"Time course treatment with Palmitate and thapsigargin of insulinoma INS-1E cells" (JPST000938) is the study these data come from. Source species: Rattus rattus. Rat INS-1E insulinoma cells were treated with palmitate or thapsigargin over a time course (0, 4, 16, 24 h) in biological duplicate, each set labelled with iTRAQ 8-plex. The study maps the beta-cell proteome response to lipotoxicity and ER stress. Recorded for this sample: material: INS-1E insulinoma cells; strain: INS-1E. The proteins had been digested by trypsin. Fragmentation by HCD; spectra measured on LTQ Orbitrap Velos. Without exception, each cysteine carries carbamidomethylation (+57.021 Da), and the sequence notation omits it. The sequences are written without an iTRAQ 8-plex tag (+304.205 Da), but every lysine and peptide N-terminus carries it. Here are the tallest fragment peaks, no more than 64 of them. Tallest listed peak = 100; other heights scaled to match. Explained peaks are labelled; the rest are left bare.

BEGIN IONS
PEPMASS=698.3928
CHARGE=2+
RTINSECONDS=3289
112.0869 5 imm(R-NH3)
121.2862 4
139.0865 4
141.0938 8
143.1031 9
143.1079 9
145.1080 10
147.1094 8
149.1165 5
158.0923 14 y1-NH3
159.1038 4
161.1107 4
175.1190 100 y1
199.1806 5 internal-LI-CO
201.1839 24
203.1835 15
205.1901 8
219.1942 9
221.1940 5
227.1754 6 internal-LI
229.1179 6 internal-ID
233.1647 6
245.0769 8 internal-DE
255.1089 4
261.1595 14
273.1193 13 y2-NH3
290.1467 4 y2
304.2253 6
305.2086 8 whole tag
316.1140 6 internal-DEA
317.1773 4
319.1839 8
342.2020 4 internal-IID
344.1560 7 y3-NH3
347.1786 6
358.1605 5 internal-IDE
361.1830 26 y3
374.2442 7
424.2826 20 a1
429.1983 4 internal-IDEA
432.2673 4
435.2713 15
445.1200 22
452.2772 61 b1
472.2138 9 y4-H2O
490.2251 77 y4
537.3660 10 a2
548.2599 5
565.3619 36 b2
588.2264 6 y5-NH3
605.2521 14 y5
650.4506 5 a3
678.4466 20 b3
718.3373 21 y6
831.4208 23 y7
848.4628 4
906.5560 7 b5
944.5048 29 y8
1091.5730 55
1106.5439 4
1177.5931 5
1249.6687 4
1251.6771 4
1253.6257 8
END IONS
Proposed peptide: FLIIDEADR, 0.99
Molecular formula: C56[13C]7H102N15[15N]O19
Calculated mass: 1394.7712 Da
Precursor mass error: -0.1 ppm
Share of listed intensity explained: 64%
Bonds covered: 8 of 8
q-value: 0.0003
Protein match: ATP-dependent RNA helicase (Ddx51, A0A0G2K4S4)
Measured neutral mass: 1394.771 Da
Order taken from the database: none